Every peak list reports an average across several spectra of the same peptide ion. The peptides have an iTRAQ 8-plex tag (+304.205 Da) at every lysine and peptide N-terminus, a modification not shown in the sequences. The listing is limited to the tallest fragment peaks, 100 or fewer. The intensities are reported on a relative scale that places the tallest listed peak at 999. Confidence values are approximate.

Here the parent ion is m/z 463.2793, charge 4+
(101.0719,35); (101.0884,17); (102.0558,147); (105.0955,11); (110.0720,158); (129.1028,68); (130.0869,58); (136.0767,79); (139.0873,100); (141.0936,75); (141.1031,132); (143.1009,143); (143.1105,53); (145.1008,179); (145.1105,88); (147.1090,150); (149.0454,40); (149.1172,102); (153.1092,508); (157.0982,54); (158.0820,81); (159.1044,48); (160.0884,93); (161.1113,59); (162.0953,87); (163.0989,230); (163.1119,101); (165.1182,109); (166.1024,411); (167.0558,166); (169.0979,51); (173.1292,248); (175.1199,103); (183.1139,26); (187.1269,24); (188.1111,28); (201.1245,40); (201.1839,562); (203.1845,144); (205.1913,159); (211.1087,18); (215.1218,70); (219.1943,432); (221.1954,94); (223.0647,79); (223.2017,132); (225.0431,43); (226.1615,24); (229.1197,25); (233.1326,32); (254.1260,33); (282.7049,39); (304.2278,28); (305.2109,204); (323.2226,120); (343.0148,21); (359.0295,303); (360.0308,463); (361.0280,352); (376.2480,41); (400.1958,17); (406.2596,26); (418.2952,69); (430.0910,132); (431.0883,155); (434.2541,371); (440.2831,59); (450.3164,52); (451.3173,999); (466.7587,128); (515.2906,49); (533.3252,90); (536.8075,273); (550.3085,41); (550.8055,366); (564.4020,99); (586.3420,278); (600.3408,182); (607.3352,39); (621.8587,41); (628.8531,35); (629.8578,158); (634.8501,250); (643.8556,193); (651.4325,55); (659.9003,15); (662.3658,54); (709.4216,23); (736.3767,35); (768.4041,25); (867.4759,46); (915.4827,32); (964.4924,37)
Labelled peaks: 451.3173 [y1], 434.2541 [b1], 550.8055 [b7++], 634.8501 [b9-H2O++], 305.2109 [cleaved tag], 643.8556 [b9++], 600.3408 [b8++], 102.0558 [immonium E], 466.7587 [b5++], 564.4020 [y2], 533.3252 [b2], 651.4325 [y3], 662.3658 [b3], 515.2906 [b6++], 282.7049 [y2++], 915.4827 [b5-NH3], 406.2596 [a1], 226.1615 [y1++], 400.1958 [int. ENR]
Potential peptides:
- EVENRPAVSLK, very high
Modified residues: only the fixed ones; Elemental formula: C67[13C]14H140N22[15N]2O24; Protein: Uncharacterized protein YjbR (yjbR, P0AF50); Organism: Escherichia coli

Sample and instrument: The material is from Escherichia coli. Which fragmentation method? HCD.